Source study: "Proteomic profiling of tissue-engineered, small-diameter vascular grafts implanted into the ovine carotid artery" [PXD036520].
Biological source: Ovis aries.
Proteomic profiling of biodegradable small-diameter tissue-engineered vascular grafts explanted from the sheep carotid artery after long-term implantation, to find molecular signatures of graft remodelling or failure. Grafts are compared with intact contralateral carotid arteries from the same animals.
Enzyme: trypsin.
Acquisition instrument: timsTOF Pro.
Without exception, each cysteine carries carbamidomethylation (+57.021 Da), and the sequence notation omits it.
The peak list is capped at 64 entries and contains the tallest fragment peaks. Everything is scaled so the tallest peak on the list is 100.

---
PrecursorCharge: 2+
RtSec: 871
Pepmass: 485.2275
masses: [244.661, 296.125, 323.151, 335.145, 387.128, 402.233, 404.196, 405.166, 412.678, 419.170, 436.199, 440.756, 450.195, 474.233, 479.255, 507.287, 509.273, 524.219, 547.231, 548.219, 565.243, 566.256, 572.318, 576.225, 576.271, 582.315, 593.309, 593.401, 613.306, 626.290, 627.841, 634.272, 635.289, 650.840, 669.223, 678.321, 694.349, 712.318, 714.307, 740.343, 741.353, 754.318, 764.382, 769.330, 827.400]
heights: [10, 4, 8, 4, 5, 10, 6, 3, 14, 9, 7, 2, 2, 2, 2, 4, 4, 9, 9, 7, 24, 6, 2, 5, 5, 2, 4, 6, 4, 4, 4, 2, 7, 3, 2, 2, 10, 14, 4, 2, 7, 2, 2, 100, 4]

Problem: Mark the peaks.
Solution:
- y2, 335.145
- y3, 436.199
- y4, 565.243
- y5, 712.318
- y6, 769.330
- y3-NH3, 419.170
- y4-H2O, 547.231
- y4-NH3, 548.219

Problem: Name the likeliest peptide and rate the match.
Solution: SIGFETCR
Estimated confidence: 99%

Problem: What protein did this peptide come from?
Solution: CD44 antigen (JEQ12_006459, A0A835ZRT9), residues 185 to 192; number of other genes with the same peptide: 1.

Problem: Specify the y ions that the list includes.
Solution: y2, y3, y4, y5 and y6.